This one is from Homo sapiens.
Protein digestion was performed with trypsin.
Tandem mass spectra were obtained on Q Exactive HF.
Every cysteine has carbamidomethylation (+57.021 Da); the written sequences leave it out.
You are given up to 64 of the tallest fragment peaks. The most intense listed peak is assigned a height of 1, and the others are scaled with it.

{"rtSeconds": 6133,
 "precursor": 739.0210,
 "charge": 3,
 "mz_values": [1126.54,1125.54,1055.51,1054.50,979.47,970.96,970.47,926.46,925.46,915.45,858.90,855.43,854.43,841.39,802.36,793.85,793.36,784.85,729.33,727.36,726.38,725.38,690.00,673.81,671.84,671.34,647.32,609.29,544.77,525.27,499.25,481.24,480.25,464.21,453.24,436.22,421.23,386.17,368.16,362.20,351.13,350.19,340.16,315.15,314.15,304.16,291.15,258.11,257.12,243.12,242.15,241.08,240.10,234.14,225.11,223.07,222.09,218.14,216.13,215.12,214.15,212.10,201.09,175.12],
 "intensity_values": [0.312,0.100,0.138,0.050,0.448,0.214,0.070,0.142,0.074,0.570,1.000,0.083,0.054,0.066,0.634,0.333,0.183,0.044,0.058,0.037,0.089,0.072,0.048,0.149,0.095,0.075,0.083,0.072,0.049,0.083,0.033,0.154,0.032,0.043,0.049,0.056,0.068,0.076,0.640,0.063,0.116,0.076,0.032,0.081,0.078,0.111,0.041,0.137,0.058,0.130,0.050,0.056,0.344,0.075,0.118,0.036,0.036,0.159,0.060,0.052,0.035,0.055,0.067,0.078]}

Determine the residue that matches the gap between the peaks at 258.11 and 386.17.
Gap: 128.06 | Match: glutamine (Q) | Residue mass: 128.06

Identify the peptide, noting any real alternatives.
- EQQLLQEEEEELQREER	99%

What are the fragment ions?
858.90 (y13++) | 368.16 (b3-H2O) | 802.36 (y12++) | 915.45 (y14++) | 979.47 (y15++) | 240.10 (b2-H2O) | 793.85 (y12-NH3++) | 970.96 (y15-NH3++) | 793.36 (y12-H2O++) | 481.24 (b4-H2O) | 673.81 (y10++) | 258.11 (b2) | 304.16 (y2) | 175.12 (y1) | 386.17 (b3) | 609.29 (y9++) | 970.47 (y15-H2O++) | 729.33 (y11-H2O++) | 257.12 (QQ internal) | 241.08 (b2-NH3) | 242.15 (QL internal) | 544.77 (y8++) | 214.15 (QL-CO internal) | 499.25 (b4) | 480.25 (y7++)

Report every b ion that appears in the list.
b2, b3 and b4.

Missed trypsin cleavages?
1 found, after R14.